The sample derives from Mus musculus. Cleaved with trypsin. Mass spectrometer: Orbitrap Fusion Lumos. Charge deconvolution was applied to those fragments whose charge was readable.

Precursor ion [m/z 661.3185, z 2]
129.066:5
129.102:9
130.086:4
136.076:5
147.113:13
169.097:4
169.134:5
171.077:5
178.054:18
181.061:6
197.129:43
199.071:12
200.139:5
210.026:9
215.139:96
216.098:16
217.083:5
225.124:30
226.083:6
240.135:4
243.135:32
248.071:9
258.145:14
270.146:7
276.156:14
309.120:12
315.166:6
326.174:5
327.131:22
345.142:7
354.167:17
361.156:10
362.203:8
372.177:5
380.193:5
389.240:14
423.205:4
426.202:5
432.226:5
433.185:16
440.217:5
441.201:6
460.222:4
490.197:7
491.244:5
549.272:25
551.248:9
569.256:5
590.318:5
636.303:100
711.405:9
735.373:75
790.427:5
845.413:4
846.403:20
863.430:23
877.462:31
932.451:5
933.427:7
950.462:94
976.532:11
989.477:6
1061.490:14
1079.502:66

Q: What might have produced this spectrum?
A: ELESQVSC[+57.0215]LEK - 0.99

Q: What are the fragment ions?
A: 129.102: y1-H2O | 130.086: y1-NH3 | 147.113: y1 | 199.071: int(ES-H2O) | 215.139: a2 | 216.098: int(SQ) | 217.083: int(ES) | 225.124: b2-H2O | 243.135: b2 | 248.071: int(SC[+57.0215]) | 258.145: y2-H2O | 276.156: y2 | 315.166: int(SQV) | 327.131: int(ESQ-H2O) | 345.142: int(ESQ) | 354.167: b3-H2O | 361.156: int(SC[+57.0215]L) | 372.177: b3 | 389.240: y3 | 441.201: b4-H2O | 460.222: int(VSC[+57.0215]L) | 490.197: int(SC[+57.0215]LE) | 549.272: y4 | 569.256: b5-H2O | 636.303: y5 | 735.373: y6 | 845.413: y7-H2O | 846.403: y7-NH3 | 863.430: y7 | 932.451: y8-H2O | 950.462: y8 | 1061.490: y9-H2O | 1079.502: y9

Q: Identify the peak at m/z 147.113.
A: Ion: y1. m/z: 147.113. Corresponds to the last residue (K), charge 1+.

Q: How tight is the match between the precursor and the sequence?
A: Computed m/z 661.3188, giving -0.5 ppm error.